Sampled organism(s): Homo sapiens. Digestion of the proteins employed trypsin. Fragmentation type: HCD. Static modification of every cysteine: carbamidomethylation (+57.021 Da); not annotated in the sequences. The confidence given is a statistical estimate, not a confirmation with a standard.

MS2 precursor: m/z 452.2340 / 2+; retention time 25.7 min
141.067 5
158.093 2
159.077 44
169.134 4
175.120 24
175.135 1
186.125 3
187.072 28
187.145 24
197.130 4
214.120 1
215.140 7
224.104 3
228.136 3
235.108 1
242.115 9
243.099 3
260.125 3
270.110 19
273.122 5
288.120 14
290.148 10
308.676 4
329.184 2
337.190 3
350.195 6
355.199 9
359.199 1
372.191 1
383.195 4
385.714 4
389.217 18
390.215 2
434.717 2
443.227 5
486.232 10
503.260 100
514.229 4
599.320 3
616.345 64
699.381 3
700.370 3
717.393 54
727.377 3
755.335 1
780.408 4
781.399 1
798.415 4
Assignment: DATLNVDR [confident]
Chemical formula: C36H62N12O15
Calculated monoisotopic mass: 902.4458 Da
Precursor mass error: +8.5 ppm
Share of listed intensity explained: 89%
Cleavages seen: 6 of 7
From protein: Rho GTPase-activating protein 7 (DLC1, Q96QB1)
Species: Homo sapiens
Order not fixed by the main ion series: D1-A2
Peak annotations: 158.093: y1-NH3, 159.077: a2, 175.120: y1, 186.125: internal-NV-CO, 187.072: b2, 187.145: internal-TL-CO, 197.130: internal-TL-H2O, 214.120: internal-NV, 215.140: internal-TL, 228.136: internal-LN, 260.125: a3, 270.110: b3-H2O, 273.122: y2-NH3, 288.120: b3, 290.148: y2, 308.676: y5²⁺, 329.184: internal-TLN, 350.195: y6-H2O²⁺, 359.199: y6²⁺, 372.191: y3-NH3, 383.195: b4-H2O, 385.714: y7-H2O²⁺, 389.217: y3, 443.227: precursor-H2O²⁺, 486.232: y4-NH3, 503.260: y4, 599.320: y5-NH3, 616.345: y5, 699.381: y6-H2O, 700.370: y6-NH3, 717.393: y6